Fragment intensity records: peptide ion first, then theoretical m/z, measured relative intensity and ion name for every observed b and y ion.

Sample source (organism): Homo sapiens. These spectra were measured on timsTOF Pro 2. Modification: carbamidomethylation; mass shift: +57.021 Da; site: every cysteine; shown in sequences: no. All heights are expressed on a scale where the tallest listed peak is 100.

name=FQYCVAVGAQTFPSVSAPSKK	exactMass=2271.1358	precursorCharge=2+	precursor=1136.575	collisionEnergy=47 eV
    459.293:38 y4
    530.330:48 y5
    599.228:56 b4
    617.362:46 y6
    698.297:48 b5
    769.334:44 b6
    803.462:100 y8
    868.402:31 b7
    900.515:58 y9
    996.461:41 b9
    1047.583:13 y10
    1225.567:38 b11
    1347.727:19 y13
    1372.635:45 b12
    1404.748:15 y14
    1503.817:42 y15
    1655.789:18 b15
$$$$

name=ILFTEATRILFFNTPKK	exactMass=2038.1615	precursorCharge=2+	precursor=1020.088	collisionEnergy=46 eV
    372.261:90 y3
    473.308:91 y4
    587.351:49 y5
    734.420:100 y6
    881.488:60 y7
$$$$

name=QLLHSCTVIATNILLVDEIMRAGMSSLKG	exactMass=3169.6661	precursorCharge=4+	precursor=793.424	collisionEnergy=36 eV
    204.134:4 y2
    311.665:7 y6²⁺
    317.218:11 y3
    355.234:2 b3
    370.181:1 b6²⁺
    375.694:10 y8²⁺
    404.250:6 y4
    420.705:29 b7²⁺
    453.745:8 y9²⁺
    470.239:35 b8²⁺
    491.282:8 y5
    492.293:7 b4
    519.265:6 y10²⁺
    526.781:36 b9²⁺
    562.300:35 b10²⁺
    575.807:17 y11²⁺
    579.325:3 b5
    612.824:15 b11²⁺
    622.323:2 y6
    640.328:7 y12²⁺
    669.845:15 b12²⁺
    679.344:18 y7
    697.842:15 y13²⁺
    726.387:22 b13²⁺
    739.356:5 b6
    747.376:41 y14²⁺
    750.381:2 y8
    782.929:24 b14²⁺
    803.918:52 y15²⁺
    839.471:11 b15²⁺
    840.403:18 b7
    860.460:100 y16²⁺
    889.006:4 b16²⁺
    906.483:6 y9
    917.002:40 y17²⁺
    939.472:39 b8
    974.024:36 y18²⁺
    1024.548:37 y19²⁺
    1037.523:4 y10
    1052.556:25 b9
    1060.066:41 y20²⁺
    1116.608:28 y21²⁺
    1123.593:15 b10
    1150.607:4 y11
    1166.142:2 y22²⁺
    1216.666:7 y23²⁺
    1224.641:6 b11
    1279.650:4 y12
    1338.683:6 b12
    1493.745:9 y14
$$$$

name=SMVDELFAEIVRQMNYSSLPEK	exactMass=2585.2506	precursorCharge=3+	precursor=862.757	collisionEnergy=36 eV
    318.148:99 b3
    373.208:54 y3
    433.175:63 b4
    562.218:54 b5
    573.324:39 y5
    660.356:52 y6
    675.302:64 b6
    822.370:100 b7
    823.420:81 y7
    847.433:28 y14²⁺
    882.426:59 b15²⁺
    882.951:92 y15²⁺
    893.407:9 b8
    956.485:66 y16²⁺
    1013.027:74 y17²⁺
    1135.062:85 y19²⁺
    1135.534:75 b10
    1184.596:75 y20²⁺
$$$$

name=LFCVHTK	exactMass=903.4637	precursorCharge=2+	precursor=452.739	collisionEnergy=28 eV
    248.160:10 y2
    385.219:39 y3
    421.190:8 b3
    484.288:48 y4
    520.259:24 b4
    644.318:71 y5
    657.318:12 b5
    758.365:19 b6
    791.387:100 y6
$$$$

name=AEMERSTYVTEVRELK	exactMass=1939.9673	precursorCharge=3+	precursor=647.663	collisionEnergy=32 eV
    260.197:54 y2
    322.708:63 y5²⁺
    332.127:21 b3
    389.239:18 y3
    403.179:29 b7²⁺
    437.753:46 y7²⁺
    484.711:51 b8²⁺
    487.287:32 y8²⁺
    534.245:60 b9²⁺
    545.341:45 y4
    584.769:47 b10²⁺
    617.271:43 b5
    619.343:40 y10²⁺
    644.409:97 y5
    649.290:36 b11²⁺
    740.910:22 y12²⁺
    773.452:82 y6
    776.875:57 b13²⁺
    805.351:66 b7
    805.431:41 y13²⁺
    841.396:42 b14²⁺
    870.951:49 y14²⁺
    874.499:100 y7
    897.938:99 b15²⁺
    935.472:44 y15²⁺
    968.414:81 b8
    973.568:25 y8
    1067.483:23 b9
    1136.631:4 y9
    1297.573:4 b11
$$$$

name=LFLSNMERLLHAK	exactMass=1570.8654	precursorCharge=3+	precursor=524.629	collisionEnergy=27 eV
    261.160:19 b2
    355.209:20 y3
    461.276:28 b4
    556.306:28 y9²⁺
    599.822:43 y10²⁺
    609.339:18 b10²⁺
    656.364:100 y11²⁺
    729.898:40 y12²⁺
    866.521:23 y7
$$$$

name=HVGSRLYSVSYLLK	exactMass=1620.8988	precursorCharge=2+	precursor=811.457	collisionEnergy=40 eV
    260.197:100 y2
    536.344:66 y4
    623.376:97 y5
    813.437:88 b7
    999.537:49 b9
    1086.569:33 b10
    1241.725:7 y10
    1362.716:44 b12
$$$$

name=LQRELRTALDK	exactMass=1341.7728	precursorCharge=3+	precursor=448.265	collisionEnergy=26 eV
    375.224:6 y3
    398.251:8 b3
    398.743:18 b6²⁺
    408.751:18 y7²⁺
    446.261:17 y4
    484.785:24 b8²⁺
    527.294:16 b4
    541.327:28 b9²⁺
    547.309:16 y5
    551.322:14 y9²⁺
    598.841:100 b10²⁺
    640.378:12 b5
    1081.648:8 b9
$$$$

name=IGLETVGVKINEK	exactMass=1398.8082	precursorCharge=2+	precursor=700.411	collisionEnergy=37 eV
    276.155:17 y2
    284.197:20 b3
    390.198:36 y3
    413.239:33 b4
    503.282:67 y4
    514.287:20 b5
    613.356:4 b6
    631.377:31 y5
    670.377:18 b7
    730.446:26 y6
    769.445:19 b8
    787.467:100 y7
    886.536:59 y8
    897.540:19 b9
    987.583:69 y9
    1010.624:31 b10
    1116.626:39 y10
    1124.667:20 b11
    1229.710:15 y11
    1253.710:15 b12
    1286.731:23 y12
$$$$

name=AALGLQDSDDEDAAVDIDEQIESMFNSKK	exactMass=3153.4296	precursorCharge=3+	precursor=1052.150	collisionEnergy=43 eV
    256.166:13 b3
    312.179:74 y5²⁺
    554.330:65 b6
    669.357:43 b7
    670.829:57 y11²⁺
    756.389:43 b8
    842.398:59 y14²⁺
    871.416:17 b9
    891.933:100 y15²⁺
    927.451:49 y16²⁺
    962.970:43 y17²⁺
    1142.518:68 y20²⁺
    1200.031:71 y21²⁺
    1211.609:61 y10
    1243.547:56 y22²⁺
    1301.061:91 y23²⁺
    1301.549:61 b13
    1340.651:25 y11
    1365.090:65 y24²⁺
    1372.586:44 b14
    1450.143:60 y26²⁺
$$$$

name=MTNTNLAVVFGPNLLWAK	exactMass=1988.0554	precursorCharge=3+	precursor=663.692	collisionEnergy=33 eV
    404.229:39 y3
    421.250:93 y7²⁺
    517.313:51 y4
    523.295:100 y9²⁺
    675.313:86 b6
    744.440:27 y6
    746.350:49 b7
    841.493:73 y7
    845.419:51 b8
    898.515:90 y8
    944.487:8 b9
    1045.583:50 y9
    1144.651:61 y10
    1314.757:87 y12
$$$$

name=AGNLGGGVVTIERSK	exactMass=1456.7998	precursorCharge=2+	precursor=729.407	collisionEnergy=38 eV
    234.145:2 y2
    243.109:37 b3
    356.193:24 b4
    390.246:14 y3
    413.214:20 b5
    470.236:7 b6
    519.289:30 y4
    527.257:14 b7
    626.326:17 b8
    632.373:32 y5
    725.394:23 b9
    733.420:69 y6
    826.442:9 b10
    832.489:70 y7
    931.557:27 y8
    939.526:3 b11
    988.579:30 y9
    1045.600:44 y10
    1068.568:2 b12
    1102.621:100 y11
    1215.706:10 y12
    1224.670:3 b13
    1311.702:6 b14
    1329.749:3 y13
    1386.770:5 y14
$$$$

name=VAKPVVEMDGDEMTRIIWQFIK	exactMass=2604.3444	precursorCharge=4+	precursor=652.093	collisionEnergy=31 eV
    248.168:44 b5²⁺
    297.702:59 b6²⁺
    362.224:52 b7²⁺
    407.265:25 y3
    485.257:46 b9²⁺
    495.329:16 b5
    535.324:14 y4
    594.397:30 b6
    668.384:62 y10²⁺
    701.323:39 b13²⁺
    721.403:23 y5
    723.440:97 b7
    732.905:79 y11²⁺
    790.419:34 y12²⁺
    818.929:41 y13²⁺
    834.487:26 y6
    854.480:13 b8
    876.443:49 y14²⁺
    941.963:100 y15²⁺
    942.982:28 b17²⁺
    1006.484:80 y16²⁺
    1026.529:31 b10
    1056.019:56 y17²⁺
    1105.553:38 y18²⁺
    1141.556:36 b11
    1154.079:36 y19²⁺
    1335.761:22 y10
$$$$